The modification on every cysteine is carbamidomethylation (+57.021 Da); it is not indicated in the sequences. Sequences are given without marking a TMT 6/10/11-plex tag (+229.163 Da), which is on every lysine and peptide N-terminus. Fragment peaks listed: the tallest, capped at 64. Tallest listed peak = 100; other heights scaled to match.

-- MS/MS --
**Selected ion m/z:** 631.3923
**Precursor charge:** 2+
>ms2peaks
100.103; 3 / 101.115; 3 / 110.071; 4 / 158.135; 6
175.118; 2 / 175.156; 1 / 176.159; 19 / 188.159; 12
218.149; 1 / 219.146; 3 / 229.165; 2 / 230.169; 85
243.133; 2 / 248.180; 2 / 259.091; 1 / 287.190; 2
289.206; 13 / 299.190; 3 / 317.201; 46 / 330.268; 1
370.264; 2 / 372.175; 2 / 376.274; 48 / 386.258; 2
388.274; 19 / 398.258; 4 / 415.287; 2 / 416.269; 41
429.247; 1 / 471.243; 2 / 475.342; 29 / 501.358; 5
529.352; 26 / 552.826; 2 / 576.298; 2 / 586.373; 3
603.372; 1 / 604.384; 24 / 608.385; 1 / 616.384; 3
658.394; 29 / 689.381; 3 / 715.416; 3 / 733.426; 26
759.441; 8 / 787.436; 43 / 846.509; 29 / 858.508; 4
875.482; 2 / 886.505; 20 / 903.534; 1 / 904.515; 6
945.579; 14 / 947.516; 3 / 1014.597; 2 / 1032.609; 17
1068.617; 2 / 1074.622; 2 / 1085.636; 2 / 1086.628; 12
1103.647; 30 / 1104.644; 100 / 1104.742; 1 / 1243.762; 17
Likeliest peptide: SVLEEVK - almost certain, 99%
Modified residues: only the fixed ones
Theoretical neutral mass: 1260.7695 Da
Explained intensity: 65%
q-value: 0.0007
Protein: Lethal giant larvae homologue 2 domain-containing protein (NEMVEDRAFT_v1g85009, A7RKR7)
Position in protein: 117-123
Neutral mass: 1260.770 Da
Interpreted peaks: 230.169 is intact tag; 243.133 is internal LE; 259.091 is internal EE; 289.206 is a1; 317.201 is b1; 372.175 is internal LEE; 376.274 is y1; 388.274 is a2; 398.258 is b2-H2O; 416.269 is b2; 471.243 is internal VLEE; 475.342 is y2; 501.358 is a3; 529.352 is b3; 586.373 is y3-H2O; 604.384 is y3; 658.394 is b4; 715.416 is y4-H2O; 733.426 is y4; 759.441 is a5; 787.436 is b5; 846.509 is y5; 858.508 is a6; 886.505 is b6; 945.579 is y6

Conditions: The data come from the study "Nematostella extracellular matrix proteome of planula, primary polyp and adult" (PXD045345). The sample was obtained from Nematostella vectensis. Sample details: material: decellularized mesoglea (extracellular matrix). The protein sample was treated with trypsin for digestion. MS instrument: Q Exactive.